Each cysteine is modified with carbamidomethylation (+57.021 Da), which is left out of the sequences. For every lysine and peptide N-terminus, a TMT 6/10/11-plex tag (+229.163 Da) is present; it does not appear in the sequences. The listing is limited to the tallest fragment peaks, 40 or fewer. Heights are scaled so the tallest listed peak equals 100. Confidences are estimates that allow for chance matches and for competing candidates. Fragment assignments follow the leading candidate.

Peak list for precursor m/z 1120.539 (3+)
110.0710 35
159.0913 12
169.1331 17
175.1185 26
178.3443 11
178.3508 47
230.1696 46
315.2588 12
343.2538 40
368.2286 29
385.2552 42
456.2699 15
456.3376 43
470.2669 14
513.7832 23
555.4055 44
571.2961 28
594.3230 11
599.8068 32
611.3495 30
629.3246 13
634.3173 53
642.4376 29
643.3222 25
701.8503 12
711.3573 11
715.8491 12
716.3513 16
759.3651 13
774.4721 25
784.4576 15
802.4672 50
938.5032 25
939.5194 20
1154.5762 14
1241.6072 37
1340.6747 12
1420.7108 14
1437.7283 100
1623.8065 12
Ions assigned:
175.1185  y1
385.2552  y3
611.3495  y5
938.5032  y8
1154.5762  y10
1241.6072  y11
1340.6747  y12
1437.7283  y13
1623.8065  y14
343.2538  b1
456.3376  b2
555.4055  b3
642.4376  b4
802.4672  b5
939.5194  b6
470.2669  b6(2+)
513.7832  b7(2+)
571.2961  b8(2+)
599.8068  b9(2+)
643.3222  b10(2+)
368.2286  y3-NH3
594.3230  y5-NH3
1420.7108  y13-NH3
784.4576  b5-H2O
634.3173  b10-H2O(2+)
715.8491  b11-H2O(2+)
315.2588  a1
774.4721  a5
110.0710  imm(H)
159.0913  imm(W)
230.1696  tag ion
716.3513  b11-H2O(2+) 13C
Peptide call: LLVSCHSDGSYCQWPVSSEAQQPEPLR
P(correct): 0.99
Modifications: only the fixed ones
Molecular formula: C142[13C]4H224N39[15N]O47S2
Calculated mass: 3358.5914 Da
Intensity explained: 87%
Cleavages seen: 19 of 26
Protein: LLGL scribble cell polarity complex component 2 (LLGL2, Q6P1M3)
Organism: Homo sapiens
Neutral mass: 3358.595 Da

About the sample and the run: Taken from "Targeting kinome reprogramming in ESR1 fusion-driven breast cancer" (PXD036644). Species listed for the study: Homo sapiens and Mus musculus. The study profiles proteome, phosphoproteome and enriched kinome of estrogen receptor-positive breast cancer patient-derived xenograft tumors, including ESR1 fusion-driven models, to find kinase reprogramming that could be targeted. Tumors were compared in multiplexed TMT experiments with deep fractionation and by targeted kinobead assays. The sample: material: patient-derived xenograft tumor; clinical group: ER-positive breast cancer; fraction: 05. The proteins were cleaved with trypsin. These are HCD spectra acquired on LTQ Orbitrap.